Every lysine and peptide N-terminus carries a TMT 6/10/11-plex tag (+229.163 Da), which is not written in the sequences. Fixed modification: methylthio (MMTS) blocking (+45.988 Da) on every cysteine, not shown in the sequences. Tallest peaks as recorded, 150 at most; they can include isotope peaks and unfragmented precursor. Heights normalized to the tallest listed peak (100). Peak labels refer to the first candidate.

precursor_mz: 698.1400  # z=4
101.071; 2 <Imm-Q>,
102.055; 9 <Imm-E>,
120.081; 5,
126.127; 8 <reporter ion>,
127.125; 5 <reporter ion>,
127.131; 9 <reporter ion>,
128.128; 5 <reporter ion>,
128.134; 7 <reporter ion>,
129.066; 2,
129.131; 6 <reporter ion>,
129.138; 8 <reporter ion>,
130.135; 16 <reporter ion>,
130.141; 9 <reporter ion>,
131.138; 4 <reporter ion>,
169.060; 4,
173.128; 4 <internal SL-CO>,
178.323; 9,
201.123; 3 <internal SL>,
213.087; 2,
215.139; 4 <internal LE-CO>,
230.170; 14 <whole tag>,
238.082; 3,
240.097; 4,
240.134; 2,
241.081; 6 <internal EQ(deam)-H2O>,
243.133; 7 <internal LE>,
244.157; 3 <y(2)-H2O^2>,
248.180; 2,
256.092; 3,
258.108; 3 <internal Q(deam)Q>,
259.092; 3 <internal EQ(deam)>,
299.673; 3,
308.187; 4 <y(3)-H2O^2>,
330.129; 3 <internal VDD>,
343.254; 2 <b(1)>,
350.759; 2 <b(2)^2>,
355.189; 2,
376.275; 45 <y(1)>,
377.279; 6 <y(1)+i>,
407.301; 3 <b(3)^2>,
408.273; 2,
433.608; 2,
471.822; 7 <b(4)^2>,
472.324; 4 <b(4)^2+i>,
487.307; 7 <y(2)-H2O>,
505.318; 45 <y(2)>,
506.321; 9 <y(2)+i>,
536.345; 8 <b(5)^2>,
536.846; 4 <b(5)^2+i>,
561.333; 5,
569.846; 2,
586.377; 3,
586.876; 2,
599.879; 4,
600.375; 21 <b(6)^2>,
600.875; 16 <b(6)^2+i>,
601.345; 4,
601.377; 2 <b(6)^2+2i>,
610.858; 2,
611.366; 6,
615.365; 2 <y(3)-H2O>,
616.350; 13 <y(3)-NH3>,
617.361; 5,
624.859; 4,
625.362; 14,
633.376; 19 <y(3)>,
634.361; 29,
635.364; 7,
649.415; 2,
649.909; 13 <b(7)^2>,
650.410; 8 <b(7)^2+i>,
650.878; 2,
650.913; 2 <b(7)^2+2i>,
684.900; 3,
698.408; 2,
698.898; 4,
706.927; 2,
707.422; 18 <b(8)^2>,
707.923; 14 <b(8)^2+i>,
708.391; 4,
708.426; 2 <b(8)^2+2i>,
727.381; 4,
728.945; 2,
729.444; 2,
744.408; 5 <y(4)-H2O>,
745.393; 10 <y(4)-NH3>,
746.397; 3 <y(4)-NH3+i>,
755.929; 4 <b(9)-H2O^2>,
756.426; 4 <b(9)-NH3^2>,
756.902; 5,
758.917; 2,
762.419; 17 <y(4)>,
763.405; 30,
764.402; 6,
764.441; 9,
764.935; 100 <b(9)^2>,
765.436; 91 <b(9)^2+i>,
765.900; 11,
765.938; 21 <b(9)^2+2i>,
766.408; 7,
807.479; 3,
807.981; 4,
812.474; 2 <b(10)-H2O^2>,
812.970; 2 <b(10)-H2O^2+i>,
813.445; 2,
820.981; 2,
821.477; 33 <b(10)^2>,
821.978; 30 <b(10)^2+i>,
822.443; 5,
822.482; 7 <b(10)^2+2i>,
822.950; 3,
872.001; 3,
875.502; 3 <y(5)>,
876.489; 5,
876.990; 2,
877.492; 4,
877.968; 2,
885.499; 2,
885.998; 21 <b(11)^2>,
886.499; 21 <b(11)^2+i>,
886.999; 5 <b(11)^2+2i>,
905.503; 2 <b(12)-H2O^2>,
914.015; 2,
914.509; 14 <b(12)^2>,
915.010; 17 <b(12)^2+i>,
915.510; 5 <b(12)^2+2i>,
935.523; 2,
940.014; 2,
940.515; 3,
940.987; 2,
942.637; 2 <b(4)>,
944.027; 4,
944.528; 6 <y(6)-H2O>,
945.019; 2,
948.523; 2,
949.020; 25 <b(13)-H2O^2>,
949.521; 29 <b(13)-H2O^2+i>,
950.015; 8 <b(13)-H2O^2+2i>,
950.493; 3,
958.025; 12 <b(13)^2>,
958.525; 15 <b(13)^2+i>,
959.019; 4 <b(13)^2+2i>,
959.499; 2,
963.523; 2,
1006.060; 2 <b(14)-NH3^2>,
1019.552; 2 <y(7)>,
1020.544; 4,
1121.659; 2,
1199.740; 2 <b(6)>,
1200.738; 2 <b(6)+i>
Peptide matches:
- IKLEQ(deam)QVDDLEGSLEQEK (prob. 0.90)
- IKLEQQ(deam)VDDLEGSLEQEK (prob. 0.05)
Modified residues: deamidation on Q5 | Formula: C113[13C]12H208N25[15N]3O42 | Error: -0.2 ppm | Explained intensity: 76% | Cleavages seen: 17 of 17 | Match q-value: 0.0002 | Precursor neutral mass: 2788.531 Da | Stretches of unproven order: none

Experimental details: The biological material was derived from Mus musculus. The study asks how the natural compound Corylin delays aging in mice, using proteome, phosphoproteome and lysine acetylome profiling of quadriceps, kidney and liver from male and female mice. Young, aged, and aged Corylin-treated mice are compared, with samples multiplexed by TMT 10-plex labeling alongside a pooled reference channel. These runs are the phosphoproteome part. Conditions of this sample: strain: C57BL/6J; material: quadriceps muscle; extract: TiO2 phosphopeptide enrichment (acetyl-lysine flow-through); sex: female; mixed groups: young, aged, aged + Corylin, pooled reference. Cleavage enzyme: trypsin. Which instrument? Orbitrap Fusion Lumos.